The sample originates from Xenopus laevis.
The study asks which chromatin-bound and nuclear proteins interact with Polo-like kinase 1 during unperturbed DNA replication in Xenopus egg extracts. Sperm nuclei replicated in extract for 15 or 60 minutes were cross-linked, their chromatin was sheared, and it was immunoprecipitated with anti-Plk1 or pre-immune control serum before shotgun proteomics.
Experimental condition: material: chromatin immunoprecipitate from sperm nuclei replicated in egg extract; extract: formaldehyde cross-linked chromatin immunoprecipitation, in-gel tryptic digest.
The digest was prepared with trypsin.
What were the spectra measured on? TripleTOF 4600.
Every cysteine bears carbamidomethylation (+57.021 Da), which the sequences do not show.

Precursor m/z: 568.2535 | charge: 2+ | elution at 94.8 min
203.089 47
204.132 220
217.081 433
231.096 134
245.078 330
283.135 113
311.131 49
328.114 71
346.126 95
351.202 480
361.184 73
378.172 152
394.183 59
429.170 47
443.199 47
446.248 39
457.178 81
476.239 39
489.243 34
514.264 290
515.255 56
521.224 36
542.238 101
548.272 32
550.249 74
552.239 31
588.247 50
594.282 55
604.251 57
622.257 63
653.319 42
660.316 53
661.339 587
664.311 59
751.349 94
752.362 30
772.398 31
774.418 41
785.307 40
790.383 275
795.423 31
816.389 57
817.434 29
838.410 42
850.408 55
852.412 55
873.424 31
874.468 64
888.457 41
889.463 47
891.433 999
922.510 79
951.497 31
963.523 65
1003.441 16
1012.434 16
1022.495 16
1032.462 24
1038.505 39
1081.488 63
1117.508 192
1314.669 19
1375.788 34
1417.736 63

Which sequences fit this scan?
#1 DETEFYFGK	confident

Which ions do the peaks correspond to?
204.132 y2
217.081 a2
231.096 int ET
245.078 b2
328.114 b3-H2O
346.126 b3
351.202 y3
514.264 y4
661.339 y5
785.307 b6
790.383 y6
873.424 y7-H2O
891.433 y7
1003.441 y8-NH3